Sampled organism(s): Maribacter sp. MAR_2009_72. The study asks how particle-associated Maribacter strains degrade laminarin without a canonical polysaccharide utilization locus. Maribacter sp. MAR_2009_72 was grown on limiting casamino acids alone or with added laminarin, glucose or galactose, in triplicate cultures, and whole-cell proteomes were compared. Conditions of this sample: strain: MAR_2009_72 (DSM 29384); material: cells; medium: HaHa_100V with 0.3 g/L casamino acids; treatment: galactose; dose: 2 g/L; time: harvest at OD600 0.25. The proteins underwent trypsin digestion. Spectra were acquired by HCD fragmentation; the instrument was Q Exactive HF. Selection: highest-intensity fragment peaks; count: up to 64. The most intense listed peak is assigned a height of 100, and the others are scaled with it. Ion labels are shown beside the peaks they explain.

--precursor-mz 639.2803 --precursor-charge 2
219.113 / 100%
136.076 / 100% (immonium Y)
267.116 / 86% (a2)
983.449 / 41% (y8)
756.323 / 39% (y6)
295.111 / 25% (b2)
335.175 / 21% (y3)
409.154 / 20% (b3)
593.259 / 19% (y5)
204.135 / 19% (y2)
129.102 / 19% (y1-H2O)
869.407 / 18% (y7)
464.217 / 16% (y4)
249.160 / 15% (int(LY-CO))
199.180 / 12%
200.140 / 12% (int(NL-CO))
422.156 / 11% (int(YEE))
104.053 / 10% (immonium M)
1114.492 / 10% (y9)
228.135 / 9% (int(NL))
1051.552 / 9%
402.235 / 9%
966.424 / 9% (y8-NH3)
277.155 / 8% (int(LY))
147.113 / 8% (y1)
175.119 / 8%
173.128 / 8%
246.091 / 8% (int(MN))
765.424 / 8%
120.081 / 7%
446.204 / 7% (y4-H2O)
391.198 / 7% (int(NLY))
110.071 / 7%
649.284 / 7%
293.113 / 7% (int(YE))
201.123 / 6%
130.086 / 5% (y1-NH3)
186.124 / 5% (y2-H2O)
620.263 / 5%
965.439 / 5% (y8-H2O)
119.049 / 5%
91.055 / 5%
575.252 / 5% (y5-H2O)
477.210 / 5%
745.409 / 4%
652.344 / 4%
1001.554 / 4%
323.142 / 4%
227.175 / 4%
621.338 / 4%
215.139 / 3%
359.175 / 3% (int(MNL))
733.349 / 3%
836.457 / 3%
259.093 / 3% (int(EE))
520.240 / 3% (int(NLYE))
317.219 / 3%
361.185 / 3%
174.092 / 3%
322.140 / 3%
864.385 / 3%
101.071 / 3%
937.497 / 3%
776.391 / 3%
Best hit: YMNLYEEMGK
Est. probability: 99%
Next best: none
Mods: none
Formula: C56H84N12O18S2
Calculated mass: 1276.5468 Da
Precursor mass error: -0.6 ppm
Explained intensity: 69%
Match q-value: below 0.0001
Neutral mass: 1276.546 Da
Residues whose order the peaks leave open: none